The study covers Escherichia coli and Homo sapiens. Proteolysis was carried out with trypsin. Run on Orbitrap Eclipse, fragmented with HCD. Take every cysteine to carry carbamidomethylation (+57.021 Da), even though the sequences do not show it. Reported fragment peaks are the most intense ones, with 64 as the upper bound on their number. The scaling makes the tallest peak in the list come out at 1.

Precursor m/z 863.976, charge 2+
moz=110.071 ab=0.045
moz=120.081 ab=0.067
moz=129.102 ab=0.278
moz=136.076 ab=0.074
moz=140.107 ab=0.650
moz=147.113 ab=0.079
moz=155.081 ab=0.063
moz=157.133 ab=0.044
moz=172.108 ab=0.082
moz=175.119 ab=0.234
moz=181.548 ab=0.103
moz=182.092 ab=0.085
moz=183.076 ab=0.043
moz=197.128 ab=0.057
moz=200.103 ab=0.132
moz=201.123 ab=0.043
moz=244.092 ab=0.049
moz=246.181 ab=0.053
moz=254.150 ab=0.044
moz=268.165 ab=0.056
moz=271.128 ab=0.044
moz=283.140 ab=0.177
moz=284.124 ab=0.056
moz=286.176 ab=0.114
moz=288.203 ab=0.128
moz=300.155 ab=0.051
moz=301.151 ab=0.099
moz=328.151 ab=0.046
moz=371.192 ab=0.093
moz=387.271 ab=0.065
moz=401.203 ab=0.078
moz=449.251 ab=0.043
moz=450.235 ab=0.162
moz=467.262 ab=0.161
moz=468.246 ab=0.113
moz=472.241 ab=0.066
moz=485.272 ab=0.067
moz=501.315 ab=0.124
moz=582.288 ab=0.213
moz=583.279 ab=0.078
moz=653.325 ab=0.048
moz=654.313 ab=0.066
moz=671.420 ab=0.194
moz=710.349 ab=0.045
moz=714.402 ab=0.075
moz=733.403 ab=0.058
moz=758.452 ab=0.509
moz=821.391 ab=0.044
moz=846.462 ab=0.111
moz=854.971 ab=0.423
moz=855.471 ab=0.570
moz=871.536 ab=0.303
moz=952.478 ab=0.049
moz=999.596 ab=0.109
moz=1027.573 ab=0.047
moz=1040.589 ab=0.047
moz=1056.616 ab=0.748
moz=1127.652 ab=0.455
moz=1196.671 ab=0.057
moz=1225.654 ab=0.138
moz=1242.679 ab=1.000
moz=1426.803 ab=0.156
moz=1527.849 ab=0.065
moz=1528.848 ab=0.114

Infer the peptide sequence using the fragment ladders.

The precursor at m/z 863.976, charge 2+, has a neutral mass of 1725.937 Da.

We read the y series from the C-terminus, starting from water plus a proton (19.018):
y1 175.119: +156.101 = R
y2 288.203: +113.084 = L/I
y3 387.271: +99.068 = V
y4 501.315: +114.044 = N
y6 671.420: +170.105 = perhaps A + V, or G + L/I (order unknown)
y7 758.452: +87.032 = S
y8 871.536: +113.084 = L/I
y9 999.596: +128.060 = Q
y10 1056.616: +57.020 = G
y11 1127.652: +71.036 = A
y12 1242.679: +115.027 = D
y? 1426.803: +184.124 = perhaps A + L/I (order unknown)
y? 1527.849: +101.046 = T
Step from the final y ion to the whole peptide (MH+): 199.10 = perhaps A + Q (order unknown)

The b ladder begins at 1.007 (a proton) and is read from the N-terminus:
b2 200.103: +199.096 = perhaps A + Q (order unknown)
b3 301.151: +101.048 = T
b? 485.272: +184.121 = perhaps A + L/I (order unknown)

From these steps alone: [199.096]T[184.121]DAGQLS[170.105]NVLR. Mass does not tell L from I, so L stands for either.

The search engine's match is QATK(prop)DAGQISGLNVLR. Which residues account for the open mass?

- QA: calculated 199.096, observed 199.096
- K(prop): calculated 184.121, observed 184.121
- GL: calculated 170.106, observed 170.105
The whole peptide comes to 1725.937 Da, against 1725.937 measured.

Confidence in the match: fairly high
Peak identities: y(12) (1242.679) | y(10) (1056.616) | precursor-H2O^2 13C (855.471) | y(7) (758.452) | y(11) (1127.652) | precursor-H2O^2 (854.971) | y(8) (871.536) | y(1) (175.119) | b(5)-H2O (582.288) | y(6) (671.420) | b(3)-H2O (283.140) | b(4)-H2O (467.262) | y(13) (1426.803) | y(12)-NH3 (1225.654) | b(2) (200.103) | y(2) (288.203) | y(4) (501.315) | int(TK(prop)) (286.176) | y(14) 13C (1528.848) | b(4)-NH3 (468.246) | y(9) (999.596) | b(3) (301.151) | int(K(prop)DA) (371.192) | b(2)-H2O (182.092) | a(2) (172.108) | int(TK(prop)D) (401.203) | b(4) (485.272) | int(ATK(prop)D) (472.241) | b(6)-NH3 (654.313) | y(14) (1527.849) | y(3) (387.271) | b(3)-NH3 (284.124) | int(TK(prop)-H2O) (268.165) | int(K(prop)D) (300.155) | b(9)-NH3 (952.478) | int(DAG) (244.092) | b(6)-H2O (653.325) | b(7)-H2O (710.349) | b(2)-NH3 (183.076) | int(IS) (201.123)